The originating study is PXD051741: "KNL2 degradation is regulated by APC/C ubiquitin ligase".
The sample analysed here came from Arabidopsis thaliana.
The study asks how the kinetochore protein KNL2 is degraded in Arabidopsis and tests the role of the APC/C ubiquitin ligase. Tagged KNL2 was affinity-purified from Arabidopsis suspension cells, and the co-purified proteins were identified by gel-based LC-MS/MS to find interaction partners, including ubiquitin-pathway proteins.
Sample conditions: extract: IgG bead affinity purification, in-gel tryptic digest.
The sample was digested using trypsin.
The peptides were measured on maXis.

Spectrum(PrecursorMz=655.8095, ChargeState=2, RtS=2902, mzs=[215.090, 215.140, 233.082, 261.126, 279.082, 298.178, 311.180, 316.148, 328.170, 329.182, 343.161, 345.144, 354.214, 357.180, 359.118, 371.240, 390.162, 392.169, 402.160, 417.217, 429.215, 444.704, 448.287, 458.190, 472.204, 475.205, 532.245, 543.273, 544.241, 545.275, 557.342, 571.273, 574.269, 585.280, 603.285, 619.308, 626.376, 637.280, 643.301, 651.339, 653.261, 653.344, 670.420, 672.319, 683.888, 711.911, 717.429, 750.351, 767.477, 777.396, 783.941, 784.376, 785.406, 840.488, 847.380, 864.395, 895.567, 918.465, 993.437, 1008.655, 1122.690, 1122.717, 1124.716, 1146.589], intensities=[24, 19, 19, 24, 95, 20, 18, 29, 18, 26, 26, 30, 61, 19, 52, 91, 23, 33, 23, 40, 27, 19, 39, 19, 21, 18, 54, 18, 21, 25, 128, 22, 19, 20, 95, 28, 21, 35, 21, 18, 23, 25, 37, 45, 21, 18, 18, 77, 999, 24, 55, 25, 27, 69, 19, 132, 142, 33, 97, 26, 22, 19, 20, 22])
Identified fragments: y4 (417.217); y5 (532.245); y6 (603.285); y7 (750.351); y8 (864.395); y9 (993.437); y3-H2O (328.170); y6-H2O (585.280); b4-H2O (429.215); b5-NH3 (544.241)
Best hit: GFLENFADANGR
Probability: 0.99
Modifications: none; Theoretical neutral mass: 1309.6051 Da; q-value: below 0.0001; Neutral mass: 1309.604 Da; Stretches of unproven order: G1-L3, A9-R12